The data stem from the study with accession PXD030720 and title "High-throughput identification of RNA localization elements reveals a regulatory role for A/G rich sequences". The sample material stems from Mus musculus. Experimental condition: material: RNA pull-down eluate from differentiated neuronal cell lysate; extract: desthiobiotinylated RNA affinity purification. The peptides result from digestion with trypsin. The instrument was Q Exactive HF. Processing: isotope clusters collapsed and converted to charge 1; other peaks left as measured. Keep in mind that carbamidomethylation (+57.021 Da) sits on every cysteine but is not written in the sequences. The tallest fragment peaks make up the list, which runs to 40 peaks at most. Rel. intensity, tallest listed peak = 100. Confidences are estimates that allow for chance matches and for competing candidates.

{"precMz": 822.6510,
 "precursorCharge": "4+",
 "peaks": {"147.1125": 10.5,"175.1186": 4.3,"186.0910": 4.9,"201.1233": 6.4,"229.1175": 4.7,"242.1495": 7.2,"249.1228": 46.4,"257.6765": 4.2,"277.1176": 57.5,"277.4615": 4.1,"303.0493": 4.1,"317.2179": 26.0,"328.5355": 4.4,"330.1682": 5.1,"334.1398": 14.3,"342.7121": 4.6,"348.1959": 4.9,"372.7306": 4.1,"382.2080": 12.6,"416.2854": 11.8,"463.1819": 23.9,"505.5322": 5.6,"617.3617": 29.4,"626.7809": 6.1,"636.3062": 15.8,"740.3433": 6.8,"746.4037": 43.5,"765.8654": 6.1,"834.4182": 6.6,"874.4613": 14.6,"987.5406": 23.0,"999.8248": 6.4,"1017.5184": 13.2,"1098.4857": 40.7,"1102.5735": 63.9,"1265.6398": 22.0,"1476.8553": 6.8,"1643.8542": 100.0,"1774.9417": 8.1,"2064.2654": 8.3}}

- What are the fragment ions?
  y1 147.1125
y3 317.2179
y4 416.2854
y6 617.3617
y7 746.4037
y8 874.4613
y9 987.5406
y10 1102.5735
y11 1265.6398
b2 277.1176
b3 334.1398
b4 463.1819
b10 1098.4857
b12++ 626.7809
b14++ 740.3433
a2 249.1228
internal-DL-CO 201.1233
internal-DL 229.1175
internal-QL 242.1495
internal-QPGV 382.2080
internal-PATHTQ 636.3062

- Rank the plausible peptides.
  FEGEPATHTQPGVQLQSNTYDLQESNVGLK
Probability: 99%